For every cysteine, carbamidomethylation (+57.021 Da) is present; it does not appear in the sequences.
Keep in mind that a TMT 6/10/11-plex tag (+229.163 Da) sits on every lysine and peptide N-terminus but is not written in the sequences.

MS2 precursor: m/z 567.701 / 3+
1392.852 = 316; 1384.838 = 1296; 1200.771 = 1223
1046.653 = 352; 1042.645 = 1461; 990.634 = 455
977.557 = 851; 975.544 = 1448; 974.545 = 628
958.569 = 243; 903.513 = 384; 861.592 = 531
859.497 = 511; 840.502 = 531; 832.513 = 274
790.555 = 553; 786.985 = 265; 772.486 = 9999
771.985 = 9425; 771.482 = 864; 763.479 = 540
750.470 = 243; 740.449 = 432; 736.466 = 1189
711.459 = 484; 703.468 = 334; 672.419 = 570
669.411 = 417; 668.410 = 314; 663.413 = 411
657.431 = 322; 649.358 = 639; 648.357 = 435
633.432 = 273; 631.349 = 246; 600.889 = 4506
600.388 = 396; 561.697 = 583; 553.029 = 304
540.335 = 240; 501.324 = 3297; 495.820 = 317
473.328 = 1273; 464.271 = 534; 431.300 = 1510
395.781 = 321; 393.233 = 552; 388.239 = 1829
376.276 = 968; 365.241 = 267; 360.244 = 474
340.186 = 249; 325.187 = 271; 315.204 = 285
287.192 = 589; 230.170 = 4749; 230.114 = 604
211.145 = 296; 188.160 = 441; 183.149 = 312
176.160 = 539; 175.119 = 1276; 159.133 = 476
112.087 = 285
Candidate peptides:
  GTIPLEAGKK (prob. 0.99)
Mods: only the fixed ones
Elemental formula: C69[13C]12H140N15[15N]3O20
Calculated mass: 1700.0805 Da
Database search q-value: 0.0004
Order taken from the database: P4-L5, G8-K9
Annotation:
* 376.28 = y1
* 790.56 = y3
* 395.78 = y3(2+)
* 861.59 = y4
* 431.30 = y4(2+)
* 990.63 = y5
* 495.82 = y5(2+)
* 1200.77 = y7
* 600.89 = y7(2+)
* 657.43 = y8(2+)
* 287.19 = b1
* 388.24 = b2
* 501.32 = b3
* 711.46 = b5
* 840.50 = b6
* 663.41 = b9(2+)
* 360.24 = a2
* 473.33 = a3
* 561.70 = parent-18(3+)
* 340.19 = internal PLE
* 230.17 = tag ion

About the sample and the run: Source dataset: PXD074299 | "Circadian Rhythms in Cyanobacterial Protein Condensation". Species of origin: Synechococcus elongatus PCC 7942 = FACHB-805. Conditions of this sample: strain: PCC 7942; time: dusk; extract: soluble supernatant fraction. Protease for the digest: trypsin. Spectra were acquired by HCD fragmentation; the instrument was Orbitrap Fusion Lumos.